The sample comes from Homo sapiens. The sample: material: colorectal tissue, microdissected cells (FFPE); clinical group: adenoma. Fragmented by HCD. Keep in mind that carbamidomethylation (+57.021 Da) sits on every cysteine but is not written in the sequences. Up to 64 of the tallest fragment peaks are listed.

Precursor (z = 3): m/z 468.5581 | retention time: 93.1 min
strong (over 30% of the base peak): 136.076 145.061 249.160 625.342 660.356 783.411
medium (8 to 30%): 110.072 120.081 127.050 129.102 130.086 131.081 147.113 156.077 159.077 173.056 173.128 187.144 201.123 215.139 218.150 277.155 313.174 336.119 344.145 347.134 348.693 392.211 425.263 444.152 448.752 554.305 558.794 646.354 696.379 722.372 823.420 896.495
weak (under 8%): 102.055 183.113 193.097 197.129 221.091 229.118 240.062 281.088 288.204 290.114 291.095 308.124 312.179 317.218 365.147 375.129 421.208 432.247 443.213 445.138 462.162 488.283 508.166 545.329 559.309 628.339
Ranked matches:
1. DGN[+0.9840]GYISAAELRH - very high
PTMs: deamidation on N3 | Precursor mass error: +3.4 ppm | Backbone bonds with an ion: 10 of 12
Fragment assignments: 102.055: imm(E), 110.072: imm(H), 131.081: internal SA-CO, 136.076: imm(Y), 145.061: a2, 156.077: y1, 159.077: internal SA, 173.056: b2, 173.128: internal IS-CO, 183.113: internal IS-H2O, 193.097: internal GY-CO, 201.123: internal IS, 221.091: internal GY, 249.160: internal YI-CO, 277.155: internal YI, 312.179: y2, 313.174: y5^2+, 336.119: internal N[+0.9840]GY, 348.693: y6^2+, 392.211: y7^2+, 421.208: internal GYIS, 425.263: y3, 448.752: y8^2+, 508.166: b5, 554.305: y4, 558.794: y10^2+, 625.342: y5, 696.379: y6, 783.411: y7, 896.495: y8